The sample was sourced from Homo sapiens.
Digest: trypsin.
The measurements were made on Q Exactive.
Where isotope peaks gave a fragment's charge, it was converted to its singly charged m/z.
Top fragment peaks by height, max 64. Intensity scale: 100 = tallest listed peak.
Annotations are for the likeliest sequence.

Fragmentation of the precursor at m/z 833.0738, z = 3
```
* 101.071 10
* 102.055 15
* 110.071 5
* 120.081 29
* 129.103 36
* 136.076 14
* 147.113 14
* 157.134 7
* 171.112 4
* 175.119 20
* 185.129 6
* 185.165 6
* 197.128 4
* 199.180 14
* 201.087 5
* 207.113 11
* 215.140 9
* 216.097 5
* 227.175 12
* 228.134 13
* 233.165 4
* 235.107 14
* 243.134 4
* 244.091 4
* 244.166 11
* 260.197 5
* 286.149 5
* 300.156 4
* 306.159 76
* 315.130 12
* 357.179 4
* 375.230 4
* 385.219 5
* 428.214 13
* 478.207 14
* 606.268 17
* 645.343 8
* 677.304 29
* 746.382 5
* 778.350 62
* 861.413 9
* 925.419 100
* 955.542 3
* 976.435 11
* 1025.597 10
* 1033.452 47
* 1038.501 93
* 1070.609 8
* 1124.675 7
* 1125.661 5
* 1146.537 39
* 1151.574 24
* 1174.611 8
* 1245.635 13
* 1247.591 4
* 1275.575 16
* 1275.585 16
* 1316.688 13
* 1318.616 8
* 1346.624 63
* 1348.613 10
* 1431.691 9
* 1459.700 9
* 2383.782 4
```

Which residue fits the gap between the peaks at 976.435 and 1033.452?
It works out to 57.017, which fits glycine (G) (residue mass 57.021).

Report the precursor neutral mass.
2496.200 Da, where the mass equals 3 times (m/z − 1.00728).

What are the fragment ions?
101.071 = imm(Q), 102.055 = a1, 120.081 = imm(F), 136.076 = imm(Y), 157.134 = int(AI-CO), 171.112 = int(GL), 175.119 = y1, 185.129 = int(AI), 197.128 = int(VP), 199.180 = int(II-CO), 201.087 = int(EA), 215.140 = int(LE-CO), 227.175 = int(II), 243.134 = int(LE), 286.149 = b2, 300.156 = int(GLE), 306.159 = y2, 385.219 = b3, 478.207 = y4, 606.268 = y5, 677.304 = y6, 746.382 = b6, 778.350 = y7, 861.413 = b7, 925.419 = y8, 976.435 = b8, 1033.452 = b9, 1038.501 = y9, 1146.537 = b10, 1151.574 = y10, 1247.591 = a11, 1275.585 = b11, 1346.624 = b12, 1459.700 = b13

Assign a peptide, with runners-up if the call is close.
ERVPYTDDGLEAIIFTAQGDMR
Assignment confidence: 99%

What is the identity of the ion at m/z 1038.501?
The peak at m/z 1038.501 is the ion y9, which here means the last 9 residues (IFTAQGDMR), charge 1+.

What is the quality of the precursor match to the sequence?
Theory gives m/z 833.0724; the error is then +1.6 ppm.

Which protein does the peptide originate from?
Replication factor C subunit 2 (RFC2, P35250), residues 209 to 230.